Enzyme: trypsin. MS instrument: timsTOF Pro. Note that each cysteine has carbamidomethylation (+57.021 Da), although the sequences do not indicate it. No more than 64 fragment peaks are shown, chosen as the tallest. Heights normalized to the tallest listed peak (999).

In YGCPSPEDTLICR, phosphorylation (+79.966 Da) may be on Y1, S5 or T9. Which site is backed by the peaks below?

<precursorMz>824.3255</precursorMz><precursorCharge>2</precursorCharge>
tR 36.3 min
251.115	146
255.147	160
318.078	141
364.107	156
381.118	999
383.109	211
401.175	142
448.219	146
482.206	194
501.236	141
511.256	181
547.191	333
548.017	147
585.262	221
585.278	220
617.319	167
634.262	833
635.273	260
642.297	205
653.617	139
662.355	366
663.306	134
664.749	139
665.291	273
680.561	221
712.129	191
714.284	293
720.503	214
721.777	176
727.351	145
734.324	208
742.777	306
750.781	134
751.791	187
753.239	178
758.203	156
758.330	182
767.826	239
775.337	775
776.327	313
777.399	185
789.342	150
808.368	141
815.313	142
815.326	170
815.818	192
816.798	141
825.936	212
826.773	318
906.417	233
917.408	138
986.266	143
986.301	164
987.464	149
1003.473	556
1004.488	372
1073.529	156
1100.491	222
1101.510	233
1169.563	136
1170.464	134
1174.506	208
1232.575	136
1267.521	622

S5, not Y1, is consistent with b3 at 381.118, y10++ at 634.262 and y10 at 1267.521. For y5 at 662.355, y7 at 906.417 and y8 at 1003.473, S5 gives a match and placement on T9 gives none. With the modification at S5, the peptide reads YGCPS(ph)PEDTLICR.

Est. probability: 0.99
Labelled peaks: 381.118 (b3), 448.219 (y3), 547.191 (b5-H3PO4), 585.278 (y10-H3PO4++), 634.262 (y10++), 662.355 (y5), 665.291 (y11-H3PO4++), 714.284 (y11++), 742.777 (y12++), 775.337 (prec-H3PO4++), 777.399 (y6), 815.326 (prec-H2O++), 815.818 (prec-NH3++), 906.417 (y7), 986.301 (b8), 1003.473 (y8), 1169.563 (y10-H3PO4), 1170.464 (y9), 1267.521 (y10)